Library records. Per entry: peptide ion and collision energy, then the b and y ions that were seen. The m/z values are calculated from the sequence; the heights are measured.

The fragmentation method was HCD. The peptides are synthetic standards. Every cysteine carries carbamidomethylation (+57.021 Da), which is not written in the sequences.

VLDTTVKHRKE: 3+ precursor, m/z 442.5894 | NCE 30
213.160: 9% = b2
276.155: 2% = y2
285.161: 1% = y4++
349.209: 2% = y5++
398.743: 5% = y6++
432.257: 4% = y3
449.267: 7% = y7++
499.791: 26% = y8++
557.304: 100% = y9++
569.315: 19% = y4
613.846: 78% = y10++
697.410: 14% = y5
796.479: 5% = y6
897.526: 3% = y7

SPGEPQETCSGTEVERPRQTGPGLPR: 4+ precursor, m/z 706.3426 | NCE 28
185.092: 5% = b2
242.114: 8% = b3
371.156: 22% = b4
412.242: 1% = y11+++
617.860: 1% = y11++
666.338: 3% = y18+++
700.020: 8% = y19+++
743.034: 8% = y20+++
785.721: 5% = y21+++
818.071: 100% = y22+++
861.086: 3% = y23+++
880.093: 14% = y24+++

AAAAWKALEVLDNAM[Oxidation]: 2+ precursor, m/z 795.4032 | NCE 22
143.081: 6% = b2
166.053: 100% = y1
214.119: 14% = b3
237.090: 80% = y2
285.156: 20% = b4
351.133: 39% = y3
466.160: 94% = y4
471.235: 27% = b5
506.285: 6% = b10++
562.827: 6% = b11++
579.244: 98% = y5
599.330: 10% = b6
620.340: 12% = b12++
653.329: 4% = y11++
670.367: 16% = b7
677.362: 18% = b13++
678.313: 47% = y6
688.848: 6% = y12++
712.880: 75% = b14++
724.366: 4% = y13++
783.451: 57% = b8
807.355: 33% = y7
912.494: 47% = b9
920.439: 6% = y8
991.477: 8% = y9
1011.562: 69% = b10
1119.571: 10% = y10
1124.646: 59% = b11
1239.673: 22% = b12
1305.651: 6% = y11
1353.716: 16% = b13
1424.753: 20% = b14

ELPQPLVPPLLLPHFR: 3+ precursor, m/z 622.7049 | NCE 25
243.134: 5% = b2
278.653: 8% = y4++
335.195: 3% = y5++
391.737: 2% = y6++
468.245: 3% = b4
496.806: 2% = y8++
545.332: 100% = y9++
556.299: 34% = y4
594.866: 7% = y10++
669.383: 6% = y5
699.935: 64% = y12++
777.451: 5% = b7
782.467: 5% = y6
812.490: 5% = y14++
895.551: 1% = y7
992.604: 5% = y8
1089.657: 17% = y9
1398.862: 1% = y12

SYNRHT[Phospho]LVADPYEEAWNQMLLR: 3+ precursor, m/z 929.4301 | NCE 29
175.119: 26% = y1
261.127: 17% = b4++
288.203: 23% = y2
401.287: 14% = y3
420.163: 11% = b6++
476.705: 29% = b7++
526.240: 20% = b8++
532.328: 24% = y4
619.272: 84% = b10++
660.386: 21% = y5
667.798: 15% = b11++
749.330: 14% = b12++
774.429: 66% = y6
775.377: 52% = y12++
813.851: 16% = b13++
832.891: 7% = y13++
839.320: 6% = b6
878.372: 16% = b14++
913.891: 22% = b15++
960.508: 100% = y7
1031.546: 62% = y8
1051.472: 18% = b8
1160.588: 56% = y9
1237.536: 58% = b10
1289.631: 46% = y10
1452.694: 14% = y11
1549.747: 35% = y12

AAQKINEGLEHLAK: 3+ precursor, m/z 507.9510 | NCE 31
143.081: 43% = b2
147.113: 43% = y1
218.150: 27% = y2
234.650: 5% = y4++
271.140: 24% = b3
299.171: 4% = y5++
331.234: 22% = y3
355.713: 6% = y6++
384.224: 27% = y7++
448.745: 14% = y8++
468.293: 30% = y4
596.309: 17% = b11++
597.336: 43% = y5
626.362: 70% = b6
652.852: 6% = b12++
690.386: 19% = y12++
710.420: 14% = y6
725.904: 28% = y13++
767.441: 100% = y7
812.426: 9% = b8
896.484: 71% = y8

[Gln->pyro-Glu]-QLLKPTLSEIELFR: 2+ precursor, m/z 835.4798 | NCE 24
175.119: 4% = y1
322.187: 2% = y2
338.207: 1% = b3
435.271: 4% = y3
466.302: 13% = b4
563.355: 4% = b5
564.314: 3% = y4
602.832: 8% = y10++
664.403: 2% = b6
666.880: 16% = y11++
677.398: 4% = y5
723.422: 4% = y12++
777.487: 6% = b7
806.441: 3% = y6
893.473: 12% = y7
993.562: 2% = b9
1006.557: 5% = y8
1106.646: 1% = b10
1107.604: 4% = y9
1204.657: 100% = y10
1235.688: 2% = b11

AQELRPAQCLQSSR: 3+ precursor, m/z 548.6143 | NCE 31
175.119: 1% = y1
200.103: 16% = b2
329.146: 3% = b3
349.183: 4% = y3
447.743: 1% = b8++
477.242: 11% = y4
523.756: 3% = y9++
527.759: 2% = b9++
590.326: 5% = y5
598.331: 2% = b5
601.807: 8% = y10++
658.349: 31% = y11++
695.383: 2% = b6
722.870: 100% = y12++
750.356: 7% = y6
766.421: 1% = b7
786.899: 3% = y13++
894.479: 2% = b8
1046.505: 3% = y9

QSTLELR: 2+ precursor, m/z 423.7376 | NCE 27
175.119: 19% = y1
216.098: 7% = b2
265.668: 7% = y4++
288.203: 77% = y2
316.192: 7% = y5++
417.246: 100% = y3
530.330: 44% = y4
631.377: 54% = y5
718.409: 28% = y6

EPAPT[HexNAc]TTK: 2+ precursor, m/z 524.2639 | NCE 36
147.113: 15% = y1
227.103: 11% = b2
248.160: 41% = y2
349.208: 100% = y3

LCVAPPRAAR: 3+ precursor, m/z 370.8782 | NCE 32
175.119: 26% = y1
246.156: 1% = y2
274.122: 14% = b2
285.677: 6% = y5++
317.193: 6% = y3
334.204: 76% = y6++
369.722: 72% = y7++
419.256: 100% = y8++
499.272: 97% = y9++
570.347: 7% = y5
667.400: 13% = y6
738.437: 6% = y7